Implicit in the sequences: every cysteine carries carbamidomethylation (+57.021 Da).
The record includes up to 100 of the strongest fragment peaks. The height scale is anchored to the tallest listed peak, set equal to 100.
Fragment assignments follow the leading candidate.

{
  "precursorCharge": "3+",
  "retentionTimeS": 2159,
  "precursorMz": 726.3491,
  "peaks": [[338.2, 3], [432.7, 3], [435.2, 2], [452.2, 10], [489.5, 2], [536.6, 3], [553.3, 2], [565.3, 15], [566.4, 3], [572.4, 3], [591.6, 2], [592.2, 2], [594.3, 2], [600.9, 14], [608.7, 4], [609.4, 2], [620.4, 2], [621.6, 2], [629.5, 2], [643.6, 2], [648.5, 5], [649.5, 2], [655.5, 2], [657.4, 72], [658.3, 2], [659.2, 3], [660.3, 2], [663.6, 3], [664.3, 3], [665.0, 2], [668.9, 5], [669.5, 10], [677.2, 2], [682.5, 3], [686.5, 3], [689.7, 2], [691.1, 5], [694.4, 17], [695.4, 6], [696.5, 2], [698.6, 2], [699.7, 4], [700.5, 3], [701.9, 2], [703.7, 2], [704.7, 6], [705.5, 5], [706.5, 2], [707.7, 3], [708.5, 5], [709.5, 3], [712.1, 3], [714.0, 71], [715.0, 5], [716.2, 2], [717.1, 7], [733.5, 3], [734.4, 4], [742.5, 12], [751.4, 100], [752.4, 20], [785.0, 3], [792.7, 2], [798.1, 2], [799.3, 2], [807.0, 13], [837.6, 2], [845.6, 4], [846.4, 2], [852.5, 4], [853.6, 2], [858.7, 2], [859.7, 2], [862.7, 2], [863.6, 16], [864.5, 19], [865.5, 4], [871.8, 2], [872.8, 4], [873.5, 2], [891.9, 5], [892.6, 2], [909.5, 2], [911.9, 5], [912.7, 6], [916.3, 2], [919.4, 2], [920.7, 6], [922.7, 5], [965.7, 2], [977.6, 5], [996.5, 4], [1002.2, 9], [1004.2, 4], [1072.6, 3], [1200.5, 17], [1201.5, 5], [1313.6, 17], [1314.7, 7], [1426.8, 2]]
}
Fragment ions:
- 338.2: y2 +YR
- 452.2: y3 +N
- 565.3: y4 +I
- 694.4: y5 +E
- 751.4: y6 +G
- 864.5: y7 +L
- 977.6: y8 +L
- 663.6: y11++ +GYQ
- 852.5: b7
- 909.5: b8 +G
- 1200.5: b10 +YQ
- 600.9: b10++
- 1313.6: b11 +L
- 657.4: b11++
- 714.0: b12++ +L
- 742.5: b13++ +G
- 807.0: b14++ +E
- 863.6: b15++ +I
- 1002.2: b17++ +NY
- 566.4: y4 13C
- 695.4: y5 13C
- 752.4: y6 13C
- 853.6: b7 13C
- 865.5: y7 13C
- 1201.5: b10 13C
- 1314.7: b11 13C
Peptide call: AVYTCNE(+14.02)GYQLLGEINYR
Match confidence: leaning
Precursor neutral mass: 2176.025 Da

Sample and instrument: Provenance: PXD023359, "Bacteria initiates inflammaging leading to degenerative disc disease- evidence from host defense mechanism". The sample was obtained from Homo sapiens. Sample details: clinical group: degenerated disc. The digesting enzyme was trypsin. Setup: LTQ Orbitrap Velos, CID. Expect fragment mass errors of up to 0.5 m/z.